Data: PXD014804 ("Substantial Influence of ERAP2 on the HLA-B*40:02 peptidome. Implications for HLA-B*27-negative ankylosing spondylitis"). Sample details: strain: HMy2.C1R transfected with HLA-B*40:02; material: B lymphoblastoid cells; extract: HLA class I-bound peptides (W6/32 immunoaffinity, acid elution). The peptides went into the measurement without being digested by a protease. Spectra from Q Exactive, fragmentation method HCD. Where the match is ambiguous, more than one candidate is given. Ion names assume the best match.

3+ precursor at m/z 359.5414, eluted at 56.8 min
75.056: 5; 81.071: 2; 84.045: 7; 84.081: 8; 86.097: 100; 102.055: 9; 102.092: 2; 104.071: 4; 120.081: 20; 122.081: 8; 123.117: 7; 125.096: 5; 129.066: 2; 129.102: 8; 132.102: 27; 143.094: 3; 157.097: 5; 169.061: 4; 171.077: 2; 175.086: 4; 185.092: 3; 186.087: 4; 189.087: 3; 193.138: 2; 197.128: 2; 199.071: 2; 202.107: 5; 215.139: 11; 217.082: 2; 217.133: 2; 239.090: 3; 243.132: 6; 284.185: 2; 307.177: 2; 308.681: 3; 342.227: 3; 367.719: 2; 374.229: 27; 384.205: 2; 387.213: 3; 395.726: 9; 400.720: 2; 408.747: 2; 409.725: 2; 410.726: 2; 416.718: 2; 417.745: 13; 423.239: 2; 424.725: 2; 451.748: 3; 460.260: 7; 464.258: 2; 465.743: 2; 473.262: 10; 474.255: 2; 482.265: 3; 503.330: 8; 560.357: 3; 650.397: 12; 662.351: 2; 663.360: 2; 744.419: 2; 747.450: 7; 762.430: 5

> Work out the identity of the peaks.
132.10 (y1), 503.33 (y4), 650.40 (y5), 747.45 (y6), 374.23 (y6++), 417.75 (y7++), 482.27 (y8++), 243.13 (b2), 473.26 (b8++), 464.26 (b8-H2O++), 215.14 (a2), 157.10 (internal SP-CO), 185.09 (internal SP), 189.09 (internal ES-CO), 199.07 (internal ES-H2O), 217.08 (internal ES), 84.05 (immonium E-H2O), 84.08 (immonium K-NH3), 86.10 (immonium L/I), 102.06 (immonium E), 120.08 (immonium F)

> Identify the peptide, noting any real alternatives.
* LESPFSRKL [0.99]

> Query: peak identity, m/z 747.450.
The ion observed at m/z 747.450 is y6. It represents the last 6 residues (PFSRKL), charge 1+.